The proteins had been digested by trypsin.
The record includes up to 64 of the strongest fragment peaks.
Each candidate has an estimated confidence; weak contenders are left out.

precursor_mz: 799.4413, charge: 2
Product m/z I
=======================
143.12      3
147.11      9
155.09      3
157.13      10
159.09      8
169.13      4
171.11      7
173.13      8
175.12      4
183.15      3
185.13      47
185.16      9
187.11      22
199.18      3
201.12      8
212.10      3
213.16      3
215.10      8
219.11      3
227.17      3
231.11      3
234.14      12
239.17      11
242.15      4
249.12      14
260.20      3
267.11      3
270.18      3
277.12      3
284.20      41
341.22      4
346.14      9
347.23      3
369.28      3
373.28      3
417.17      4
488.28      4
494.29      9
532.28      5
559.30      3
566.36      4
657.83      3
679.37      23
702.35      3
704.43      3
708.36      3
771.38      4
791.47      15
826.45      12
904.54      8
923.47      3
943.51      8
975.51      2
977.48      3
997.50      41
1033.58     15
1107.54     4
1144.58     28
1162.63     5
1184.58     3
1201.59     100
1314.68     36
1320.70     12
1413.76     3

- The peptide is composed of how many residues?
  The peptide is 15 residues long.

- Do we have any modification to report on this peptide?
  The answer is no.

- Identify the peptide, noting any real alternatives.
  IAVLGFGNFGQFLSK - confident

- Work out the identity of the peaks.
  y11 = 1201.59, b2 = 185.13, y9 = 997.50, b3 = 284.20, y12 = 1314.68, y10 = 1144.58, y6 = 679.37, y2 = 234.14, y7 = 826.45, a2 = 157.13, y1 = 147.11, internal VL-CO = 185.16, y4 = 494.29, internal LS-CO = 173.13, internal LS = 201.12, internal AV = 171.11, internal AVLG = 341.22, internal VL = 213.16, y13 = 1413.76, internal AV-CO = 143.12, internal VLG = 270.18, y3 = 347.23
Likely co-fragmented peptide: EFSAEEISSMILIK/2 at m/z 798.91, with y2 = 260.20, b2 = 277.12, y3 = 373.28, y8 = 904.54, y10 = 1162.63, y12 = 1320.70